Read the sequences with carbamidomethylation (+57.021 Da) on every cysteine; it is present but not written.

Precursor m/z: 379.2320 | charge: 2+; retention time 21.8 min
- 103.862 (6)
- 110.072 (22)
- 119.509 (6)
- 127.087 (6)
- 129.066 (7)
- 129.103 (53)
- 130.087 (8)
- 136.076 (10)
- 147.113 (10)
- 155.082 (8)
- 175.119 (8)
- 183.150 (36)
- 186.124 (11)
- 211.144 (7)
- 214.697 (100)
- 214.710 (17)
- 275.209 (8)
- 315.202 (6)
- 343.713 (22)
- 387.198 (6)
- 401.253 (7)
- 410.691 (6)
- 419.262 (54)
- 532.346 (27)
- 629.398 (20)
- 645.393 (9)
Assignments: 147.113 y1, 275.209 y2, 419.262 y4, 532.346 y5, 629.398 y6, 315.202 y6++, 343.713 y7++, 129.066 b2, 129.103 y1-H2O, 130.087 y1-NH3, 401.253 y4-H2O
Best candidate: AGPLSGKK
Chance of being right: 0.99
PTMs: none
Chemical formula: C33H60N10O10
Precursor error: +0.1 ppm
Bond coverage: 6 of 7
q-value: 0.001
From protein: Probable ATP-dependent RNA helicase DDX5 (DDX5, P17844)
Protein positions: 26-33
Organism: Homo sapiens
Order not shown by the fragments: S5-G6

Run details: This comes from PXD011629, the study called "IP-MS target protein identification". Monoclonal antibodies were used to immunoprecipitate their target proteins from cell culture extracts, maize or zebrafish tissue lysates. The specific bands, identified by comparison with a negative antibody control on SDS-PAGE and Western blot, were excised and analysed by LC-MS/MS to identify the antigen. Sample conditions: material: SDS-PAGE gel band of immunoprecipitate; treatment: immunoprecipitation with monoclonal antibody; extract: antibody pull-down, in-gel digest. Enzyme used for proteolysis: trypsin. Fragment ions were generated by HCD.